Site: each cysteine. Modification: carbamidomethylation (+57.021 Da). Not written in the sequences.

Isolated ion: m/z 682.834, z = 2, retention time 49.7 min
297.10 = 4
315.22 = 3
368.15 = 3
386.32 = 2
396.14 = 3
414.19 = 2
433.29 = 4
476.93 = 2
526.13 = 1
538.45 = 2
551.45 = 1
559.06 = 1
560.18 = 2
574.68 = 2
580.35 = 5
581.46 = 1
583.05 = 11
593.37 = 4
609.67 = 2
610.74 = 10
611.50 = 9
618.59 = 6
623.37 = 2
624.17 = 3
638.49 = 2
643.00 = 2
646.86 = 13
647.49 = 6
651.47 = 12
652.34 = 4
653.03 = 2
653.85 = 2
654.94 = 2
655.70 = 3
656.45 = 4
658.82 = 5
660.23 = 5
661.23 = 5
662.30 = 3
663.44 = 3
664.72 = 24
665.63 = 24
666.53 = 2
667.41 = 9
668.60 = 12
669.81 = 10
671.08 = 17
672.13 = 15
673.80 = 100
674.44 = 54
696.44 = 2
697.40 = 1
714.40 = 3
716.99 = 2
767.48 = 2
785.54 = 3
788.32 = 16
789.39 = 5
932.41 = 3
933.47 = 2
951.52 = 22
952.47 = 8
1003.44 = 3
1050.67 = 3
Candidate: EANVYHAFAGTGK, 99%
Theoretical neutral mass: 1363.6521 Da
Cleavages seen: 9 of 12
Taxon: Saccharomyces cerevisiae
Residues whose order the peaks leave open: G10-K13
Peak labels:
y5+: 433.29
y6+: 580.35
y7+: 651.47
y8+: 788.32
y9+: 951.52
y10+: 1050.67
y11++: 583.05
y12++: 618.59
b3+: 315.22
b6+: 714.40
b7+: 785.54
b8+: 932.41
b9+: 1003.44
b3-H2O+: 297.10
b4-H2O+: 396.14
precursor-H2O++: 673.80
y6+ isotope: 581.46
y7+ isotope: 652.34
y8+ isotope: 789.39
y9+ isotope: 952.47

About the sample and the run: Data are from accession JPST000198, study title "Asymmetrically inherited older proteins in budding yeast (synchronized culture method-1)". Sample species: Saccharomyces cerevisiae. Recorded for this sample: material: daughter cells; treatment: alpha-factor synchronization; time: one cell cycle after G1 release; fraction: fraction 16. The proteins had been digested by trypsin. Measurements were performed with LTQ Orbitrap as the instrument. Fragment masses are of low resolution, good to about 0.5 m/z.